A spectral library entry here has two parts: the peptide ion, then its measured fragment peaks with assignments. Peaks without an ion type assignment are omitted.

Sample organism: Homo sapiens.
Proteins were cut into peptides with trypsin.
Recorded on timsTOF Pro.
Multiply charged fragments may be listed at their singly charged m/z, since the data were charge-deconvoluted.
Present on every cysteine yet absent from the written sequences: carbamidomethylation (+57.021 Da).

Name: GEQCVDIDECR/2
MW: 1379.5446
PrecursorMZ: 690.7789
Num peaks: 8
464.194 93 y3
574.235 135 b5
579.223 270 y4
807.335 999 y6
906.403 243 y7
1066.427 186 y8
1176.478 331 y9-H2O
1194.488 371 y9
Confidence: 99%

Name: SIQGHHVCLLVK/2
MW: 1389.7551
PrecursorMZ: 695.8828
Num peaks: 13
503.288 92 y8^2
587.318 190 y10-NH3^2
614.312 71 b11-NH3^2
622.832 82 b11^2
632.384 108 y5
731.445 191 y6
759.395 56 b7
868.507 230 y7
919.426 404 b8
1032.507 185 b9
1062.592 88 y9
1145.590 340 b10
1390.769 999 precursor
Confidence: 99%